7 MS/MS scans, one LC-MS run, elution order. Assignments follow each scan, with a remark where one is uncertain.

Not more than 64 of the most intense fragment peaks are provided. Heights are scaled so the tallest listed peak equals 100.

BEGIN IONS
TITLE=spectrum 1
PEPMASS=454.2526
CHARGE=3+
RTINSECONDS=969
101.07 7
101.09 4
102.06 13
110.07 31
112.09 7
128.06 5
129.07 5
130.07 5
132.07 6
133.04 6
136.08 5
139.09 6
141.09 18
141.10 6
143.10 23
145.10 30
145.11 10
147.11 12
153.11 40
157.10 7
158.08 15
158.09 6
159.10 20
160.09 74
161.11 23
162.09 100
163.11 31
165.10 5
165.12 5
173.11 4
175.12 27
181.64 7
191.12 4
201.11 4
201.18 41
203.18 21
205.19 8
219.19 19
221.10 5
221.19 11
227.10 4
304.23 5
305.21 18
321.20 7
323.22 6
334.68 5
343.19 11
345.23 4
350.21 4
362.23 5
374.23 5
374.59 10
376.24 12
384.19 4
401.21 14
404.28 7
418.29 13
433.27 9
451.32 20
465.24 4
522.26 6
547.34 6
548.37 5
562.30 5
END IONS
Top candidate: (itraq8)-LEEQRPER
Match confidence: very likely, 90%
Labelled peaks: 175.12 y_1, 401.21 y_3, 201.11 y_3(2+), 343.19 y_5(2+), 418.29 b_1, 547.34 b_2, 158.09 y_1-NH3, 384.19 y_3-NH3, 334.68 y_5-NH3(2+), 101.07 Q immonium, 102.06 E immonium, 112.09 R-NH3 immonium

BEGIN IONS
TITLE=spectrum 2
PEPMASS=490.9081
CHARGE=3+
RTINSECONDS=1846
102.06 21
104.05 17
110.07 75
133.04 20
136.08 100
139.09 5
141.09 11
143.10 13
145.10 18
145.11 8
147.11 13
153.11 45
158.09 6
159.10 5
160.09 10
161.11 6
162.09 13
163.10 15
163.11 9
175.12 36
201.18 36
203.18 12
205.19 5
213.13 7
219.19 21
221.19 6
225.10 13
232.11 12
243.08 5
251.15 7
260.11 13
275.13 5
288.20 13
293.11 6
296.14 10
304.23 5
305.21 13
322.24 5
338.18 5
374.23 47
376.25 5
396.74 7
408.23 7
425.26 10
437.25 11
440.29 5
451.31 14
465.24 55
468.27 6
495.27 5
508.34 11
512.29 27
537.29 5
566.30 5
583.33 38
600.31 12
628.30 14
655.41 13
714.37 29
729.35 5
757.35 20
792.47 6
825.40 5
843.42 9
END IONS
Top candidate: (itraq8)-C(cam)YEMASHLR
Match confidence: near certain, 99%
Labelled peaks: 175.12 y_1, 288.20 y_2, 425.26 y_3, 213.13 y_3(2+), 512.29 y_4, 583.33 y_5, 714.37 y_6, 843.42 y_7, 465.24 b_1, 628.30 b_2, 757.35 b_3, 158.09 y_1-NH3, 408.23 y_3-NH3, 495.27 y_4-NH3, 566.30 y_5-NH3, 825.40 y_7-H2O, 437.25 a_1, 600.31 a_2, 729.35 a_3, 225.10 internal-SH, 251.15 internal-HL, 293.11 internal-YE, 296.14 internal-ASH, 338.18 internal-SHL, 102.06 E immonium, 104.05 M immonium, 110.07 H immonium, 133.04 C(cam) immonium, 136.08 Y immonium

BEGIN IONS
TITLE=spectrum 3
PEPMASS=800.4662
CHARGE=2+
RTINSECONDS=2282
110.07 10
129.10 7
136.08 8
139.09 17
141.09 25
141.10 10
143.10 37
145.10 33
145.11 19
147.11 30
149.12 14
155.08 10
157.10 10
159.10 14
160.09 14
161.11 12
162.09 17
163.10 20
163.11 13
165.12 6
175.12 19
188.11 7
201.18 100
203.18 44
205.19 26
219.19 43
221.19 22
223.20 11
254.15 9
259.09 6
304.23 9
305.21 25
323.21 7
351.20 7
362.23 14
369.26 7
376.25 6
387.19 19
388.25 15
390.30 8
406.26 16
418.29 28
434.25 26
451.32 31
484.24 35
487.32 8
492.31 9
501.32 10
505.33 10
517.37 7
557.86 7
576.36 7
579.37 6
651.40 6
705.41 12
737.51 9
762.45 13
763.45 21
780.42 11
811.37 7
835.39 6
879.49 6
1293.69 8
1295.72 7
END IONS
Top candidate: (itraq8)-GFEAAVAAGAK(itraq8)
Match confidence: likely, 75%
Labelled peaks: 451.32 y_1, 579.37 y_3, 362.23 b_1, 780.42 b_5, 879.49 b_6, 505.33 y_2-NH3, 305.21 intact tag

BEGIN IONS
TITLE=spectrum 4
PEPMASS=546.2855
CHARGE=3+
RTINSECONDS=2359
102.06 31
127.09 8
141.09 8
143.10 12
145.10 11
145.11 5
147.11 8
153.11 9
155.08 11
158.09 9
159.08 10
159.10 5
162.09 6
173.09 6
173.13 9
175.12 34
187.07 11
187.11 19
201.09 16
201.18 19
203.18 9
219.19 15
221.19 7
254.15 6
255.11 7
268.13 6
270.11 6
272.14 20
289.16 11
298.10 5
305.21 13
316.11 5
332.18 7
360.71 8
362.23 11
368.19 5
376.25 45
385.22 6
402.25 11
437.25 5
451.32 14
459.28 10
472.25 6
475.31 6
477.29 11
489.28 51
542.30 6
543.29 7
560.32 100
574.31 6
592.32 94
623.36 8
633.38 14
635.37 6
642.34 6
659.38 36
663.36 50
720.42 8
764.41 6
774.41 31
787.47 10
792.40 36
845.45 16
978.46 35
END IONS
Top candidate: (itraq8)-ATDAEADVASLNR
Match confidence: near certain, 99%
Labelled peaks: 175.12 y_1, 289.16 y_2, 402.25 y_3, 489.28 y_4, 560.32 y_5, 659.38 y_6, 774.41 y_7, 845.45 y_8, 376.25 b_1, 477.29 b_2, 592.32 b_3, 663.36 b_4, 792.40 b_5, 978.46 b_7, 158.09 y_1-NH3, 272.14 y_2-NH3, 385.22 y_3-NH3, 472.25 y_4-NH3, 542.30 y_5-H2O, 543.29 y_5-NH3, 459.28 b_2-H2O, 574.31 b_3-H2O, 635.37 a_4, 764.41 a_5, 159.08 internal-AS, 173.09 internal-AE-CO, 187.07 internal-DA, 201.09 internal-AE, 298.10 internal-DAE-H2O, 316.11 internal-DAE, 102.06 E immonium

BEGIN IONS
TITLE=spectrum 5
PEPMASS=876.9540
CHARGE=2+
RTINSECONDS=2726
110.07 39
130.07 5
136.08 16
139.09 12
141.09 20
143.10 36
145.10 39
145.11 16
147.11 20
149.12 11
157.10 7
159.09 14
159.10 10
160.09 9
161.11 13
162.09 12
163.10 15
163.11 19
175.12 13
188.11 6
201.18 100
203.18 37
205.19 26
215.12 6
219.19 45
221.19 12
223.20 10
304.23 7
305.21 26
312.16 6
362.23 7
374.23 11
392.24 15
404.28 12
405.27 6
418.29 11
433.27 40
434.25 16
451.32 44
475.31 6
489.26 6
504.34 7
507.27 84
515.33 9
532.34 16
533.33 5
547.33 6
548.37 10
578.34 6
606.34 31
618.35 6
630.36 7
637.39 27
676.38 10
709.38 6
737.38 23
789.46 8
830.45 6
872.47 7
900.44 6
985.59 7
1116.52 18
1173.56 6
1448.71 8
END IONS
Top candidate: (itraq8)-SDVMYTDWK(itraq8)
Match confidence: near certain, 99%
Labelled peaks: 451.32 y_1, 637.39 y_2, 392.24 b_1, 507.27 b_2, 606.34 b_3, 737.38 b_4, 900.44 b_5, 1116.52 b_7, 489.26 b_2-H2O, 578.34 a_3, 709.38 a_4, 136.08 Y immonium, 159.09 W immonium, 305.21 intact tag

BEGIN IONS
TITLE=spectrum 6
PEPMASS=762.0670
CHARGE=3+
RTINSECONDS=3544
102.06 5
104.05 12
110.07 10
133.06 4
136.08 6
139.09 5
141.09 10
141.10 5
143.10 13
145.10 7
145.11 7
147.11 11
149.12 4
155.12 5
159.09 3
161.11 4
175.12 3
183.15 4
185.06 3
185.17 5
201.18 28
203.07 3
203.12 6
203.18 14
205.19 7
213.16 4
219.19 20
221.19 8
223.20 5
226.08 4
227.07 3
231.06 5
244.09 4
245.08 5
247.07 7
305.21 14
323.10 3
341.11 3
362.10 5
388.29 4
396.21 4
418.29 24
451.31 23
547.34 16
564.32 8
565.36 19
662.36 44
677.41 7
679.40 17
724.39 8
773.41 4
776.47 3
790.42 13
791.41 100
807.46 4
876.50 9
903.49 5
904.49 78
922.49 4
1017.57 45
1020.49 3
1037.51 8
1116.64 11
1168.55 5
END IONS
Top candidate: (itraq8)-LEDEILVMDDQNNK(itraq8)
Match confidence: near certain, 99%
Labelled peaks: 451.31 y_1, 565.36 y_2, 679.40 y_3, 807.46 y_4, 922.49 y_5, 1037.51 y_6, 1168.55 y_7, 418.29 b_1, 547.34 b_2, 662.36 b_3, 791.41 b_4, 904.49 b_5, 1017.57 b_6, 1116.64 b_7, 1020.49 y_6-NH3, 876.50 a_5, 185.17 internal-LV-CO, 203.07 internal-DD-CO, 213.16 internal-LV, 227.07 internal-ED-H2O, 231.06 internal-DD, 244.09 internal-DQ, 245.08 internal-ED, 247.07 internal-MD, 362.10 internal-MDD, 102.06 E immonium, 104.05 M immonium

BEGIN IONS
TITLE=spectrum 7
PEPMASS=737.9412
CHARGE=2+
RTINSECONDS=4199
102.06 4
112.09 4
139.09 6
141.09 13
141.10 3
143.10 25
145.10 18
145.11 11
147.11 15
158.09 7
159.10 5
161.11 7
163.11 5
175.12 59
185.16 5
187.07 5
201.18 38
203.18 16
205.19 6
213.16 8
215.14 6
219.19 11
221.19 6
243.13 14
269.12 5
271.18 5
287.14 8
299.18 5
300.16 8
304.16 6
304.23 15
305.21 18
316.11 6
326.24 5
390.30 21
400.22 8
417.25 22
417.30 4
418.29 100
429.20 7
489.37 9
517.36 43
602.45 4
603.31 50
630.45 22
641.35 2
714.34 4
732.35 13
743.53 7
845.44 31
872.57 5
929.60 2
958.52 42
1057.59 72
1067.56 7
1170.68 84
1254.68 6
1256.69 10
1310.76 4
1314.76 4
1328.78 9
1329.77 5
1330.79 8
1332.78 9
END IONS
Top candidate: (itraq8)-LVILEGELER
Match confidence: near certain, 99%
Labelled peaks: 175.12 y_1, 304.16 y_2, 417.25 y_3, 603.31 y_5, 732.35 y_6, 845.44 y_7, 958.52 y_8, 1057.59 y_9, 418.29 b_1, 517.36 b_2, 630.45 b_3, 743.53 b_4, 872.57 b_5, 929.60 b_6, 158.09 y_1-NH3, 287.14 y_2-NH3, 400.22 y_3-NH3, 714.34 y_6-H2O, 390.30 a_1, 489.37 a_2, 602.45 a_3, 185.16 internal-VI-CO, 187.07 internal-EG, 213.16 internal-VI, 215.14 internal-LE-CO, 243.13 internal-LE, 300.16 internal-LEG, 316.11 internal-EGE, 326.24 internal-VIL, 429.20 internal-LEGE, 102.06 E immonium, 112.09 R-NH3 immonium

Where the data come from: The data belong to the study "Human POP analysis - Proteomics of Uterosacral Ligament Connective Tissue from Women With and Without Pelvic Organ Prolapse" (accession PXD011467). Species sampled: Homo sapiens. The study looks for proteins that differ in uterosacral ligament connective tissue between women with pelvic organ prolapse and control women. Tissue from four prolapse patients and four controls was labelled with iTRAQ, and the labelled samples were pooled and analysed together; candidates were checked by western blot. Cleavage enzyme: trypsin. The measurements were made on Q Exactive.